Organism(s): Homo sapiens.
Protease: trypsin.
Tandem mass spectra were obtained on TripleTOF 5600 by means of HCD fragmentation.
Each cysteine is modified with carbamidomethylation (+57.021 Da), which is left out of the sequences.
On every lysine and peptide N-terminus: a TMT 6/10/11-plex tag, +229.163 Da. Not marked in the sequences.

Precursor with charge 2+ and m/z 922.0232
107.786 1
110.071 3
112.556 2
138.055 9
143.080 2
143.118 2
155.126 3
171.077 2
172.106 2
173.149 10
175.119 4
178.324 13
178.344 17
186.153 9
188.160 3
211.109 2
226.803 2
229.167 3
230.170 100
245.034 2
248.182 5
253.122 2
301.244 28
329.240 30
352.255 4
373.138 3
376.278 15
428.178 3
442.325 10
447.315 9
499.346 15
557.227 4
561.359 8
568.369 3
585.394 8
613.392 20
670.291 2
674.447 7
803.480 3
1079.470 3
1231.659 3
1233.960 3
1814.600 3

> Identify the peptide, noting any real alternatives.
VLGNPSNEELNAK
Reliability: 99%

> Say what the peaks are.
230.170 cleaved tag, 329.240 b1, 301.244 a1, 613.392 b4, 499.346 b3, 376.278 y1, 442.325 b2, 447.315 y2, 561.359 y3, 585.394 a4, 674.447 y4, 557.227 int(PSNEE), 803.480 y5, 373.138 int(NEE), 428.178 int(PSNE)

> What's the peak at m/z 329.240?
The m/z 329.240 peak is b1, meaning the first residue (V), charge 1+.